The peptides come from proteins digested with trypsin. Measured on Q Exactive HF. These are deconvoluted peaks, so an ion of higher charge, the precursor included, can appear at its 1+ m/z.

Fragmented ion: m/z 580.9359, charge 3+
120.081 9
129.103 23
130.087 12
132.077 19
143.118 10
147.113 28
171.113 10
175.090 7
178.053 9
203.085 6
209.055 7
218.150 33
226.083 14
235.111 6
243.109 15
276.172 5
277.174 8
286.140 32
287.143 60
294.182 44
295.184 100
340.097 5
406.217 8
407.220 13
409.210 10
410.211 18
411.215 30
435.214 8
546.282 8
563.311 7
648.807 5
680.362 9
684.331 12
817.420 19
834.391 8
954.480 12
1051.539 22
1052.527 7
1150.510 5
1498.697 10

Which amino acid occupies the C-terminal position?
Lysine, symbol K.

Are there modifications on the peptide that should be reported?
No, nothing to report.

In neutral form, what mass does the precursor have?
Take the m/z, subtract 1.00728, multiply what remains by 3, and you get 1739.786 Da.

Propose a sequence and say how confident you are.
NQMAMNPHHTVFDAK
ID confidence: high, 99%

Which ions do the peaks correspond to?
[(147.11, "y1"), (218.15, "y2"), (680.36, "y6"), (817.42, "y7"), (409.21, "y7(2+)"), (954.48, "y8"), (1051.54, "y9"), (648.81, "y11(2+)"), (684.33, "y12(2+)"), (1498.70, "y13"), (243.11, "b2"), (129.10, "y1-H2O"), (130.09, "y1-NH3"), (226.08, "b2-NH3"), (120.08, "immonium F")]